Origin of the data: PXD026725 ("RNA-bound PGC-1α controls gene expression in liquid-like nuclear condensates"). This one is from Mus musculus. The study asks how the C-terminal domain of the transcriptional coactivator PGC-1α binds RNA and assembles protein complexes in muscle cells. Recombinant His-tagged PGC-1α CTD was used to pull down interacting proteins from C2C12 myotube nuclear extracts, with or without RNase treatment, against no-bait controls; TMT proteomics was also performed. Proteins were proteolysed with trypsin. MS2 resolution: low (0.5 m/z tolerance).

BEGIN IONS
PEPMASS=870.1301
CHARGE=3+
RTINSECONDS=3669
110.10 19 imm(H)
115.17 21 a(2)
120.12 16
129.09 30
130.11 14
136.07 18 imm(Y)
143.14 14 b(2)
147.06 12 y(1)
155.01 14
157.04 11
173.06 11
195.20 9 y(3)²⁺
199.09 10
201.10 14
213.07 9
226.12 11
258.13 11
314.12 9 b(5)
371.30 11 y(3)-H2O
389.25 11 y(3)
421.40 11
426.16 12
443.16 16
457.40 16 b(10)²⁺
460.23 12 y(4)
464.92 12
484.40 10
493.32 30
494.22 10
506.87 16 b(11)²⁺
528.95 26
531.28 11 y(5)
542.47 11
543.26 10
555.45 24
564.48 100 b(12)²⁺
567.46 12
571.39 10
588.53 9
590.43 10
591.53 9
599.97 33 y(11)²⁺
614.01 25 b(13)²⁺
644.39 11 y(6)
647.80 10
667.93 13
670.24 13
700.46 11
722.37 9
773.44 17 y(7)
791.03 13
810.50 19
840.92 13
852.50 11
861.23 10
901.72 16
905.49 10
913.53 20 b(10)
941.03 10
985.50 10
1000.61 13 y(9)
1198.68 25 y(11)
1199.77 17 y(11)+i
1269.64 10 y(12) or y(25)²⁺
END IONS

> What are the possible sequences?
AAGGGNYKGHVDVLAPTVQELAALEK
Estimated probability: 99%

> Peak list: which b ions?
b2, b5, b10, b11, b12 and b13.